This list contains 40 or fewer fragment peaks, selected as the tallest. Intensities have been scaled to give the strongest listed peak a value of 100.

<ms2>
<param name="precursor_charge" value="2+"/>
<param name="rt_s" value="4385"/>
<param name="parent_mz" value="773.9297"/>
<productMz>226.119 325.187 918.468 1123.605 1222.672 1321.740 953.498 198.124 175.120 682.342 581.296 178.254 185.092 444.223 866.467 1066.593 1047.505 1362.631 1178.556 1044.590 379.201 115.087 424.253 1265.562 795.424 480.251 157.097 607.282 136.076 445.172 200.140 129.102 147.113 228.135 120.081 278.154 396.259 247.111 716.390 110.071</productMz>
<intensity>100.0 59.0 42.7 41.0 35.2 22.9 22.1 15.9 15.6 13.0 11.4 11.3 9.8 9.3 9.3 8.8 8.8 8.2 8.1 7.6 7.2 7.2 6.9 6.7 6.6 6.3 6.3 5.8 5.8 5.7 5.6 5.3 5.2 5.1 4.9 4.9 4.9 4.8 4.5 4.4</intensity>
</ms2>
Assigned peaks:
147.113  y1+ +K
278.154  y2+ +M
379.201  y3+ +T
480.251  y4+ +T
581.296  y5+ +T
682.342  y6+ +T
795.424  y7+ +L
866.467  y8+ +A
953.498  y9+ +S
1123.605  y11+ +GL
1222.672  y12+ +V
1321.740  y13+ +V
226.119  b2+ +PQ
325.187  b3+ +V
424.253  b4+ +V
129.102  y1-H2O+
198.124  a2+
396.259  a4+
157.097  int. VG
200.140  int. QV-CO
228.135  int. QV
Top candidate: PQVVGLSALTTTTMK
Confidence: 0.99
Calculated monoisotopic mass: 1545.8436 Da | Mass error: +0.8 ppm | Explained intensity: 69% | Backbone bonds with an ion: 12 of 14 | Stretches of unproven order: P1-Q2, G5-L6

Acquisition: Organism of origin: Moorella thermoacetica ATCC 39073. Conditions of this sample: strain: ATCC 39073. The digest was prepared with trypsin. Instrument: Orbitrap Fusion Lumos; fragmentation: HCD.